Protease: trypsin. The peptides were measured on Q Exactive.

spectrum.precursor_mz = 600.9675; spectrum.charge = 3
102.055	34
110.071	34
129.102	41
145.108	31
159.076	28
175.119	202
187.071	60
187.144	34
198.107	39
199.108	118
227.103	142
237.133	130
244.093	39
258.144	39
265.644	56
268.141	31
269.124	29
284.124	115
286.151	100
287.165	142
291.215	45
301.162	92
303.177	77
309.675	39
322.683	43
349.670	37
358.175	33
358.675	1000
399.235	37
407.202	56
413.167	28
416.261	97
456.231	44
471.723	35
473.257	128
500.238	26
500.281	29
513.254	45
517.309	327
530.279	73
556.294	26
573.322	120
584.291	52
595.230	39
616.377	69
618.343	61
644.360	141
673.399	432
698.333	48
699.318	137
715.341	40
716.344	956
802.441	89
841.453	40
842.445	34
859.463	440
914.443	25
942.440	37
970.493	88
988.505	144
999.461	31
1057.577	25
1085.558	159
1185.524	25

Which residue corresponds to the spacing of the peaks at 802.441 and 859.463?
The spacing comes out at 57.022. That corresponds to glycine (G), residue mass 57.021.

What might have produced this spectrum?
[+144.1021]-RGDGADPEGEGVTLQR (almost certain, 99%)

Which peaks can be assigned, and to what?
mz,ion
358.675,b6 2+
716.344,b6
859.463,y8
673.399,y6
517.309,y4
175.119,y1
1085.558,y10
988.505,y9
227.103,int. PE
699.318,b6-NH3
237.133,b3 2+
473.257,b3
199.108,int. PE-CO
284.124,int. ADP
286.151,y2-NH3
416.261,y3
301.162,b5 2+
802.441,y7
970.493,y9-H2O
303.177,y2
530.279,b4
616.377,y5
187.071,int. AD
265.644,b4 2+
407.202,b7 2+
584.291,b5-NH3
698.333,b6-H2O
513.254,b4-NH3
456.231,b3-NH3
841.453,y8-H2O
244.093,int. DGA
258.144,int. GVT
399.235,y3-NH3
942.440,b8
349.670,b6-H2O 2+
471.723,b8 2+
102.055,imm E
145.108,cleaved tag
999.461,b9
500.281,y4-NH3
413.167,int. ADPE
159.076,int. AD-CO
500.238,b9 2+
914.443,a8
1185.524,b11

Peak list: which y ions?
y1, y2, y3, y4, y5, y6, y7, y8, y9 and y10.